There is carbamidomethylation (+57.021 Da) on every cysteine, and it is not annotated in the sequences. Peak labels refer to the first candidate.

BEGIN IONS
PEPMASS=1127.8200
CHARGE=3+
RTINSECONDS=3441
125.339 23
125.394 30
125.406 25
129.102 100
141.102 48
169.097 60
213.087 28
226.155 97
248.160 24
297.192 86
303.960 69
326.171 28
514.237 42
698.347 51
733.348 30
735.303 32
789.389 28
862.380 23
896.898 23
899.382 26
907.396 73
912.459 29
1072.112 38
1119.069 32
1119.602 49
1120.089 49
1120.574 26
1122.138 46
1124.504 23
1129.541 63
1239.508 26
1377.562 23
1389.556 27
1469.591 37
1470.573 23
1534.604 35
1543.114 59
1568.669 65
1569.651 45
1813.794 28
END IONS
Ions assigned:
733.348 y7
862.380 y8
1389.556 y12
1813.794 y16
907.396 y16^2
1543.114 y27^2
169.097 b2
297.192 b3
1124.504 b10
1469.591 b13
735.303 b13^2
1568.669 b14
1534.604 y27-NH3^2
141.102 a2
1122.138 precursor-NH3^3
213.087 internal PD
226.155 internal PK
326.171 internal PDL
Call: APKPEDIDEEDDDVPDLVENFDEASKNEAN with a sodium ion in place of a proton (+21.982 Da) (unlocalised)
ID confidence: 40%
Measured neutral mass: 3380.438 Da

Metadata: The sample was prepared from Homo sapiens. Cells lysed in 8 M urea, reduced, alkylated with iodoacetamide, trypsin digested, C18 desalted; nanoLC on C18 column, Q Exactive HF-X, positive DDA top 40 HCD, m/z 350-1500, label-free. Experimental condition: strain: RD cell line; EV-A71 strain H; material: cells; medium: DMEM with 2% FBS; treatment: EV-A71 infection + Pien Tze Huang; dose: 20 µg/mL Pien Tze Huang; MOI 0.01; time: 24 h. Digestion was done with trypsin. Fragmentation used: HCD.